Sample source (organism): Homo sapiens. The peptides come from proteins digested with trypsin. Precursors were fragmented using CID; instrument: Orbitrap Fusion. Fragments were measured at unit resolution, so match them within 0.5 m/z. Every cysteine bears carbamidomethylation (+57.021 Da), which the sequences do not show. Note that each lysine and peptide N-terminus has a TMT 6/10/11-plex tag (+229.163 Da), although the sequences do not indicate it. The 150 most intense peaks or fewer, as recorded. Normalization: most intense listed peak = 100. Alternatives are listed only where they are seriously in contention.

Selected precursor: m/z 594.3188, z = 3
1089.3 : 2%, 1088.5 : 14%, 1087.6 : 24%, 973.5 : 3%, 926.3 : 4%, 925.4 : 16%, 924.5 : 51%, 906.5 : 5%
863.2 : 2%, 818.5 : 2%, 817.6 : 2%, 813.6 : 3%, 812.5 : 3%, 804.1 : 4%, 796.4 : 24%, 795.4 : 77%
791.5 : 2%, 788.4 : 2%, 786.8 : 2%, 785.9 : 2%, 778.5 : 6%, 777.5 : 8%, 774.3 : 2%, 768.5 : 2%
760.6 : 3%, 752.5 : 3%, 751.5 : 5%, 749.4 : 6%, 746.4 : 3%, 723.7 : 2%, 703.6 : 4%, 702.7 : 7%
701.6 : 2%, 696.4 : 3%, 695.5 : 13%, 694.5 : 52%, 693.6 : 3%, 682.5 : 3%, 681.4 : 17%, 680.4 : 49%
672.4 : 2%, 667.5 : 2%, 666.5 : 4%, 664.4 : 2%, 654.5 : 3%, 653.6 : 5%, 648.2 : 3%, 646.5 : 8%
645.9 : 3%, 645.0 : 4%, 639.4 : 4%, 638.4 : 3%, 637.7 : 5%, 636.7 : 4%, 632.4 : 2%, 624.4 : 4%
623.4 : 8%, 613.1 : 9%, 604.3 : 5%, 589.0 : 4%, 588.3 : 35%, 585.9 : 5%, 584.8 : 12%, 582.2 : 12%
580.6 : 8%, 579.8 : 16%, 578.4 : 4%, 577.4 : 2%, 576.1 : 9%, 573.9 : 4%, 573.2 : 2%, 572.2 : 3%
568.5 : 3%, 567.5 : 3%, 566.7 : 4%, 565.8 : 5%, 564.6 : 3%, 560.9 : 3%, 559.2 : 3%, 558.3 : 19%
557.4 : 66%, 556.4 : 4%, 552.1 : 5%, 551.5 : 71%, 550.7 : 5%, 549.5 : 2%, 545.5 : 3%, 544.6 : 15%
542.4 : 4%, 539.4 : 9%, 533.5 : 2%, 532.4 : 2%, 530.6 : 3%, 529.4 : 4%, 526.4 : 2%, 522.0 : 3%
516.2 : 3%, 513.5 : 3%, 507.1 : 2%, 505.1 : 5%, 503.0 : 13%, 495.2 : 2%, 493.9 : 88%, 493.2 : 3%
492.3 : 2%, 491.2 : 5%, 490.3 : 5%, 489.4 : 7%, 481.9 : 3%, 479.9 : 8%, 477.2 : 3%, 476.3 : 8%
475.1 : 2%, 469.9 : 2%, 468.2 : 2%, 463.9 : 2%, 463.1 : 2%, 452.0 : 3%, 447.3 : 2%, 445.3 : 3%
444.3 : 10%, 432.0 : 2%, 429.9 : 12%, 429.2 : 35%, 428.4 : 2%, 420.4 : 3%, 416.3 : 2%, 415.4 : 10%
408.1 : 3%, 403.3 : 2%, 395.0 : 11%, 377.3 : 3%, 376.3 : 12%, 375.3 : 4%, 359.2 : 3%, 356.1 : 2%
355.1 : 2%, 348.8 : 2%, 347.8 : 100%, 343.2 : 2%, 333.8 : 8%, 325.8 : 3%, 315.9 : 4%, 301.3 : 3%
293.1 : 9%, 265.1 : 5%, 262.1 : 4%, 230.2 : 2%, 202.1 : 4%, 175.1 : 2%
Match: LTIHYEN(deam)GFTISR, probability 99%
Elemental formula: C78[13C]4H126N19[15N]O24
Error: -0.7 ppm
Explained intensity: 64%
Bonds covered: 9 of 12
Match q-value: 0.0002
Source protein: Beta-2-syntrophin (SNTB2, Q13425)
Position in protein: 459-471
Protein's organism: Homo sapiens
Measured neutral mass: 1779.935 Da
Residues the ladder does not order: L1-T2, I11-R13
Assignments: y3 375.3, y4 476.3, y5 623.4, y6 680.4, y7 795.4, y8 924.5, y9 1087.6, y9 2+ 544.6, y10 2+ 613.1, b2 444.3, b3 557.4, b4 694.5, b4 2+ 347.8, b5 2+ 429.2, b6 2+ 493.9, b7 2+ 551.5, b8 2+ 579.8, b3-H2O 539.4, a3 529.4, p-H2O 3+ 588.3, b2 iso1 445.3, y4 iso1 477.2, b3 iso1 558.3, y5 iso1 624.4, y6 iso1 681.4, b4 iso1 695.5, y7 iso1 796.4, y8 iso1 925.4, y9 iso1 1088.5